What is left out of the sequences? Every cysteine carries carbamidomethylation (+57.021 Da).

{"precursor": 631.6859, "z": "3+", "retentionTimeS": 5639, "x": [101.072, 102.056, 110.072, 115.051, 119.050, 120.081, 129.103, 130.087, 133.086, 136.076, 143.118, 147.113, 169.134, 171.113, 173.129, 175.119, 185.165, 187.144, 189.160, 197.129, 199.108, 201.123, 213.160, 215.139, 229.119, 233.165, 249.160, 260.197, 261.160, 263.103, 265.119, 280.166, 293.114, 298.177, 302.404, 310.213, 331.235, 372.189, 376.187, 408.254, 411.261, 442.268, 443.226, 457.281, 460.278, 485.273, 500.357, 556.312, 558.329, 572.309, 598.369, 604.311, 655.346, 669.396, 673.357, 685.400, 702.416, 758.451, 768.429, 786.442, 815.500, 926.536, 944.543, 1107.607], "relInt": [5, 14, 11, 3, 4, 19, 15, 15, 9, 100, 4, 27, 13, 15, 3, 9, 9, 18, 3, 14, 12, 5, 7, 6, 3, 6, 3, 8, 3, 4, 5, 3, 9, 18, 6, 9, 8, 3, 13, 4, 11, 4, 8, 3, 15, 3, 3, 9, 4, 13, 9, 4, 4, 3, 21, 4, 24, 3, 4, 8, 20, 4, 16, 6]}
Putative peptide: TPVLFDIYEIK(+114.04)EAIK
Assignment confidence: high
Mods: a diglycine remnant of ubiquitin on K11
Chemical formula: C89H141N19O26
Calculated monoisotopic mass: 1892.0295 Da
Share of listed intensity explained: 83%
Cleavages seen: 13 of 14
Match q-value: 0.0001
Species: Homo sapiens
Annotation: y1 = 147.113, y2 = 260.197, y3 = 331.235, y4 = 460.278, y5 = 702.416, y6 = 815.500, y6²⁺ = 408.254, y7 = 944.543, y8 = 1107.607, b2 = 199.108, b3 = 298.177, b4 = 411.261, b5 = 558.329, b6 = 673.357, b7 = 786.442, y1-H2O = 129.103, y1-NH3 = 130.087, y4-H2O = 442.268, y7-H2O = 926.536, b3-H2O = 280.166, b6-H2O = 655.346, b7-H2O = 768.429, a2 = 171.113, a7 = 758.451, internal PV-CO = 169.134, internal VL-CO = 185.165, internal PV = 197.129, internal DI-CO = 201.123, internal VL = 213.160, internal DI = 229.119, internal LF-CO = 233.165, internal LF = 261.160, internal FD = 263.103, internal YE-CO = 265.119, internal YE = 293.114, internal PVL = 310.213, internal K(+114.04)E = 372.189, internal LFD = 376.187, internal K(+114.04)EA = 443.226, internal PVLF = 457.281, internal EIK(+114.04) = 485.273, internal IK(+114.04)EA = 556.312, internal PVLFD = 572.309, imm(E) = 102.056, imm(F) = 120.081, imm(Y) = 136.076

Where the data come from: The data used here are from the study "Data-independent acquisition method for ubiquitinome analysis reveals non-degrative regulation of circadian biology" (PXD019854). The sample was taken from Homo sapiens. The sample: strain: U2OS; material: cells; treatment: MG132 (proteasome inhibitor); dose: 10 µM; time: 4 h; medium: DMEM with 10% fetal bovine serum; extract: diGly (K-ε-GG) antibody enrichment; fraction: pool P2. The proteins underwent trypsin digestion. MS/MS on Q Exactive, fragmentation by HCD.